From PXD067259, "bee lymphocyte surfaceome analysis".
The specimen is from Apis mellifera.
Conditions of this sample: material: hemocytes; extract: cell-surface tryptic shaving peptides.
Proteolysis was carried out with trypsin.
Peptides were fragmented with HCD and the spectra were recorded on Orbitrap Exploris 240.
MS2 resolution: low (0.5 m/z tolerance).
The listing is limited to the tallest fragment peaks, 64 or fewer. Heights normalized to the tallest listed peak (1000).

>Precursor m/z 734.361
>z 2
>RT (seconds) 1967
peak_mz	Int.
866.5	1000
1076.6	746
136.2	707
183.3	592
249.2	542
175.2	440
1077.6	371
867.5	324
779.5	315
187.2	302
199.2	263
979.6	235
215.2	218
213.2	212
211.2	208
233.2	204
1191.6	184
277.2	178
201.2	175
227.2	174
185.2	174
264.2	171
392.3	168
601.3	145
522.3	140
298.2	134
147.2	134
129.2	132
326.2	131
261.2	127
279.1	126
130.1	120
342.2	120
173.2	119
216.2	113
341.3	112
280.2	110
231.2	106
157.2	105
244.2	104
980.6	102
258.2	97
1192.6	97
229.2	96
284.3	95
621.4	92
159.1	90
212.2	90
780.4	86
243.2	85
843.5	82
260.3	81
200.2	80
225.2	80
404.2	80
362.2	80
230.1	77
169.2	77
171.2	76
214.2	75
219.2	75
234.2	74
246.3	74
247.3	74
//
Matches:
  LYDPISGTVTMDR, 99%
Elemental formula: C63H102N16O22S
Matched intensity: 49%
Cleavages seen: 8 of 12
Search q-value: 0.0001
Source protein: ABC-type xenobiotic transporter (551167, A0A7M7GX13)
Protein positions: 1150-1162
Organism: Apis mellifera
Observed mass: 1466.707 Da
Residues whose order the peaks leave open: L1-Y2, G7-T8, T10-D12
Peaks accounted for: 175.2 = y(1) | 522.3 = y(4) | 621.4 = y(5) | 779.5 = y(7) | 866.5 = y(8) | 979.6 = y(9) | 1076.6 = y(10) | 1191.6 = y(11) | 277.2 = b(2) | 392.3 = b(3) | 157.2 = y(1)-H2O | 404.2 = y(3)-NH3 | 249.2 = a(2) | 136.2 = imm Y | 780.4 = y(7)+i | 867.5 = y(8)+i | 980.6 = y(9)+i | 1077.6 = y(10)+i | 1192.6 = y(11)+i